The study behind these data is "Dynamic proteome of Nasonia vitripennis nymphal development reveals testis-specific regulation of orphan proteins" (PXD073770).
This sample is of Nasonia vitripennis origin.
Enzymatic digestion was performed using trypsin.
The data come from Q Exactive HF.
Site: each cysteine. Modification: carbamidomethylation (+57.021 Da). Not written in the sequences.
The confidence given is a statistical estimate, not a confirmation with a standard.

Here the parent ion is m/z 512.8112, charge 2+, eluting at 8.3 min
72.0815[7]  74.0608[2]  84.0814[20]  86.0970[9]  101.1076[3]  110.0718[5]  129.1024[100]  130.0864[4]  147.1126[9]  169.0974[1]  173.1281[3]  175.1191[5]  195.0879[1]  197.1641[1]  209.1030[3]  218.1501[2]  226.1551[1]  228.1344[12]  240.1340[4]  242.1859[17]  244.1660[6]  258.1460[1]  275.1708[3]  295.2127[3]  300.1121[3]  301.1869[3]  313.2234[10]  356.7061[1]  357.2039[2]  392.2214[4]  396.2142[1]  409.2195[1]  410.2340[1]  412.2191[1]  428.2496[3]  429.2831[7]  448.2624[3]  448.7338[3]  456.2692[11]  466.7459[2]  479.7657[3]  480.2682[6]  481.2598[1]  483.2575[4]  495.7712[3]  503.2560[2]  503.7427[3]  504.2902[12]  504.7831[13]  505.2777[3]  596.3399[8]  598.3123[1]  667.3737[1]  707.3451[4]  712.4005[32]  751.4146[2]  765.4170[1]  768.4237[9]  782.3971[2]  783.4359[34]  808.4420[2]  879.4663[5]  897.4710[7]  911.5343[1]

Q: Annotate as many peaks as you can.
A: y1 +K (147.1126), y2 +P (244.1660), y3 +G (301.1869), y4 +K (429.2831), y7 +PAD (712.4005), y7(2+) (356.7061), y8 +A (783.4359), y8(2+) (392.2214), y9 +K (911.5343), y9(2+) (456.2692), b2 +IK (242.1859), b3 +A (313.2234), b6 +PAD (596.3399), y1-H2O (129.1024), y1-NH3 (130.0864), y2-H2O (226.1551), y8-H2O (765.4170), b3-H2O (295.2127), int APA (240.1340), int PADK (412.2191), immonium K-NH3 (84.0814), immonium L/I (86.0970), immonium K (101.1076)

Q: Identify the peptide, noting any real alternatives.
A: IKAPADKGPK 99%

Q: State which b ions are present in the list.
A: b2, b3 and b6.